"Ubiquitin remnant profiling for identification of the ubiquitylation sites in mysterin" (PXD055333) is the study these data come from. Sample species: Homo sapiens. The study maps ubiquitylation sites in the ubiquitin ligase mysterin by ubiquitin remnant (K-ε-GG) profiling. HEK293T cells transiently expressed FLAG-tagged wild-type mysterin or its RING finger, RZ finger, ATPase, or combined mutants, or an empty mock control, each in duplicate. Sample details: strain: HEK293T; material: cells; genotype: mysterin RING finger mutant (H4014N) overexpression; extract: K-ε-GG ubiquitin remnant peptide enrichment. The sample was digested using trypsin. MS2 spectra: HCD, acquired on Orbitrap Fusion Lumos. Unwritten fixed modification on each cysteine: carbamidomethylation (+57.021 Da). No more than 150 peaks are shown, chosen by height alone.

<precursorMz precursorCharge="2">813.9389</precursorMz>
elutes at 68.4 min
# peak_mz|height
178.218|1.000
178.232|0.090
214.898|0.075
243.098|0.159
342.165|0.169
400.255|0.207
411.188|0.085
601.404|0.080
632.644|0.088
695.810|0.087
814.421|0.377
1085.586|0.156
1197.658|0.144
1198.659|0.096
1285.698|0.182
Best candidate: [Acetyl]-AEVSIDQSK[GG]LPGVK
Certainty: strong
Molecular formula: C70H119N19O25; Theoretical neutral mass: 1625.8625 Da; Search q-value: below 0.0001; Organism: Homo sapiens; Measured neutral mass: 1625.863 Da
Explained peaks: y4 (400.255), y9 (1085.586), y11 (1285.698), b2 (243.098), b3 (342.165), b4-H2O (411.188)